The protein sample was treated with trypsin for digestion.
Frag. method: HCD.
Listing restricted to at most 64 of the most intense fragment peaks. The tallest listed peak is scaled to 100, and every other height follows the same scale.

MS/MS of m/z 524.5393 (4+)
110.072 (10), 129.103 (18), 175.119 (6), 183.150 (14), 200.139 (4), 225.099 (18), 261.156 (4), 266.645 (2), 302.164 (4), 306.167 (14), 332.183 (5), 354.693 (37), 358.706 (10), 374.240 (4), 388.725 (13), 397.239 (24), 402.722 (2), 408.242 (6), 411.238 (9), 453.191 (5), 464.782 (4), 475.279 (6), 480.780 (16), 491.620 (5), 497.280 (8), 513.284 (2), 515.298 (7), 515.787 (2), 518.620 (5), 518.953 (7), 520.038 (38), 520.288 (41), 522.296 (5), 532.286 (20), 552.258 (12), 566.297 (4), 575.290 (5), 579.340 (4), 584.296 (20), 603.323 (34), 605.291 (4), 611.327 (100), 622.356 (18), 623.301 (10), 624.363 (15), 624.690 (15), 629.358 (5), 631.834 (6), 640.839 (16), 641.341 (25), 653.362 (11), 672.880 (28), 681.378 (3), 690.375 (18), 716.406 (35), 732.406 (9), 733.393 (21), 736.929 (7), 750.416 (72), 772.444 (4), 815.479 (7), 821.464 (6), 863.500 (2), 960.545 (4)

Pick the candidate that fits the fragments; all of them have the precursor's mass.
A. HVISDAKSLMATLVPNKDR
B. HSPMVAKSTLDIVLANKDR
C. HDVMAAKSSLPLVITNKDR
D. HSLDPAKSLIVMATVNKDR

Candidate B. Totals of matched b and y ions: 10 for A, 25 for B, 4 for C and 7 for D.

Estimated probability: 99%
Interpreted peaks: 110.07 is imm H, 175.12 is y1+, 200.14 is int. AK, 225.10 is b2+, 266.65 is y4++, 302.16 is y5++, 358.71 is y6++, 408.24 is y7++, 453.19 is b4+, 464.78 is y8++, 491.62 is y13+++, 515.30 is y14+++, 520.04 is precursor-H2O++++, 520.29 is precursor-NH3++++, 522.30 is y9++, 532.29 is y4+, 552.26 is b5+, 575.29 is b11-H2O++, 584.30 is b11++, 603.32 is y5+, 605.29 is b6-H2O+, 623.30 is b6+, 629.36 is y11++, 631.83 is b12-H2O++, 640.84 is b12++, 641.34 is b12++ isotope, 653.36 is y18+++, 672.88 is y12++, 690.38 is b13++, 716.41 is y6+, 736.93 is y13++, 772.44 is y14++, 815.48 is y7+